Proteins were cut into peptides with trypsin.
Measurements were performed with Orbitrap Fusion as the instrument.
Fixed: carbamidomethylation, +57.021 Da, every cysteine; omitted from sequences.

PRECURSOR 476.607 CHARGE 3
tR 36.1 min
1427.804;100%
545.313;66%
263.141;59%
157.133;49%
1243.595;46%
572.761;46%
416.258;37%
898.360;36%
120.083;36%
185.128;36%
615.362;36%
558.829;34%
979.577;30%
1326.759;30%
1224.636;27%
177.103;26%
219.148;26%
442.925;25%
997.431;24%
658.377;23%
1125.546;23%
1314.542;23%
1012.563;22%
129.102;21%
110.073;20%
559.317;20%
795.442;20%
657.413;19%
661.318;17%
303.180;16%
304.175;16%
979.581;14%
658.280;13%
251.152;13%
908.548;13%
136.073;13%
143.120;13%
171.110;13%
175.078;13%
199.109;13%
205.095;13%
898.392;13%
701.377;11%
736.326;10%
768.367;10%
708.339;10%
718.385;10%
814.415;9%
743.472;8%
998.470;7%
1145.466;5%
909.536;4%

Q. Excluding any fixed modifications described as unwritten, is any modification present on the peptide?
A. No, none to report.

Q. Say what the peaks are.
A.
110.073,imm(H)
171.110,a2
199.109,b2
303.180,y3
416.258,y4
442.925,y12^3+
545.313,y5
558.829,y10^2+
615.362,y11^2+
658.377,y6
795.442,y7
908.548,y8
979.577,y9
1012.563,b9
1326.759,y12

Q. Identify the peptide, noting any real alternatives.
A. TPLHALHIELGAR
Match confidence: almost certain